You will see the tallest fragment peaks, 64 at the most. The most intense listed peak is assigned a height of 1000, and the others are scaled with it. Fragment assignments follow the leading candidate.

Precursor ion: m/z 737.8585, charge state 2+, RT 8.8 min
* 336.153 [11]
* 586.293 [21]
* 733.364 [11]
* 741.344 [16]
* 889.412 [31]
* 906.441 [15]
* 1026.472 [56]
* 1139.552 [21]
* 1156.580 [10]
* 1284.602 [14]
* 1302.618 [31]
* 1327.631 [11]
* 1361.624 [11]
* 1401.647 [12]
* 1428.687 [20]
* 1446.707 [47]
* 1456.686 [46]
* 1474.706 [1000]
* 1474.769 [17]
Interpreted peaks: [(889.412, "y7"), (1026.472, "y8"), (1139.552, "y9"), (1302.618, "y10"), (336.153, "b3"), (586.293, "b5"), (733.364, "b6"), (1284.602, "y10-H2O"), (1474.706, "parent")]
ID: TAYLHFNEN(-nh3)VQR
Estimated confidence: less likely
Also possible: TAYLHFN(-nh3)ENVQR [less likely]; TAYLHFNENVQ(-nh3)R [less likely]
Observed mass: 1473.702 Da

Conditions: Proteolysis was carried out with trypsin. Mass spectrometer timsTOF Pro, fragmentation CID.